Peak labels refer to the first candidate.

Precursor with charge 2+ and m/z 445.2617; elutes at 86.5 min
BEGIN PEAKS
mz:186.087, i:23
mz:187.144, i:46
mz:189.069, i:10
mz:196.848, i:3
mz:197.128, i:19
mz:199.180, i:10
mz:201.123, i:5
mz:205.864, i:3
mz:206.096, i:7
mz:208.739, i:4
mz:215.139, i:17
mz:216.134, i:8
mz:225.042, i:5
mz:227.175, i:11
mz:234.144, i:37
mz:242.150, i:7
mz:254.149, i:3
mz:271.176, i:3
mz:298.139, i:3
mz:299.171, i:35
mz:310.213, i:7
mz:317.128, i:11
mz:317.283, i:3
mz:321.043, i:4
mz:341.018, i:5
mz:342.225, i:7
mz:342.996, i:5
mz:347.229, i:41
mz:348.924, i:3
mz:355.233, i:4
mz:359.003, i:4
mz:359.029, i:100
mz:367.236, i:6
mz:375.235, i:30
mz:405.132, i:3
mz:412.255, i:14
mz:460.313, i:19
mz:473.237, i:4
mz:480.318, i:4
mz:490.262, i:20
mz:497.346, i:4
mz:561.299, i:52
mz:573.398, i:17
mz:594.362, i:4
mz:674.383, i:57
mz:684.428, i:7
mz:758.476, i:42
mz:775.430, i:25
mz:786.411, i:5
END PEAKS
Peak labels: b2+ at 189.069 | y2-H2O+ at 216.134 | y2+ at 234.144 | internal GQL at 299.171 | b3+ at 317.128 | y6-H2O++ at 342.225 | y3+ at 347.229 | internal QLI at 355.233 | internal GQLI at 412.255 | y4+ at 460.313 | y5+ at 573.398 | y6-NH3+ at 684.428 | y7+ at 758.476
Candidate sequences:
1. MGQLILSK (firm, 99%)
Modified residues: none; Error: -1.6 ppm; Share of listed intensity explained: 33%; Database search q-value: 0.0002; Source protein: 30S ribosomal protein S1 (rpsA, Q8KFN4); Location: 70-77; Species: Chlorobaculum tepidum; Observed mass: 888.509 Da
Further peaks fit a co-eluting peptide: LTIADSIR [z=2] - b2+ at 215.139 | y3+ at 375.235 | y4+ at 490.262 | y5+ at 561.299 | y6+ at 674.383 | y7+ at 775.430

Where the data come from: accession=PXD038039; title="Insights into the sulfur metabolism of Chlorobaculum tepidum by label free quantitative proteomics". The sample analysed here came from Chlorobaculum tepidum TLS. The digest was prepared with trypsin. For these spectra the fragmentation method was HCD.